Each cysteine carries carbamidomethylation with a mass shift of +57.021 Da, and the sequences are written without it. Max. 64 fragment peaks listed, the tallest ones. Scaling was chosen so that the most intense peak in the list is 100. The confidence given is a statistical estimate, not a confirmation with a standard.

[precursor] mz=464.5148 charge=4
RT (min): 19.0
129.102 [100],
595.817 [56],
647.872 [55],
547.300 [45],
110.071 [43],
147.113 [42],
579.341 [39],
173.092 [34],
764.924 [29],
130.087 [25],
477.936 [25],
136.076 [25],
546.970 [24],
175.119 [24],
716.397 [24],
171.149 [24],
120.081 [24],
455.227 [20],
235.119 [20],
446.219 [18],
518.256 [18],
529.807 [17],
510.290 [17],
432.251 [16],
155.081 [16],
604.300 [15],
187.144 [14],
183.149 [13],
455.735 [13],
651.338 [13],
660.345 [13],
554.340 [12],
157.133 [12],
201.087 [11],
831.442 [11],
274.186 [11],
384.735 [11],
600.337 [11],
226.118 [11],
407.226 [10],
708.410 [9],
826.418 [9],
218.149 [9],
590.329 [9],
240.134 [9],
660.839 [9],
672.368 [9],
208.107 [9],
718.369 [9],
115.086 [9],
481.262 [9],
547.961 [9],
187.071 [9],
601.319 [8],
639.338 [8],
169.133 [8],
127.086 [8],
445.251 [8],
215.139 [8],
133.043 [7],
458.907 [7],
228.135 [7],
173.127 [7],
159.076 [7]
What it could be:
- VVQPHHVLSRASVGAAAR, probability 90%
PTMs: none; Share of listed intensity explained: 29%; Residues the ladder does not order: V1-Q3, L8-V13, G14-A17
Annotated peaks:
ion	m/z
immonium H	110.071
a2	171.149
y1	175.119
int(VGA)	228.135
b4-NH3	407.226
y13(3+)	432.251
y5	445.251
y14(3+)	477.936
y15(3+)	510.290
y11(2+)	529.807
y12(2+)	579.341
y13(2+)	647.872
y14(2+)	716.397
y15(2+)	764.924

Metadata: Experimental condition: run type: standard. MS2 fragmentation method: HCD. Source: synthetic peptides.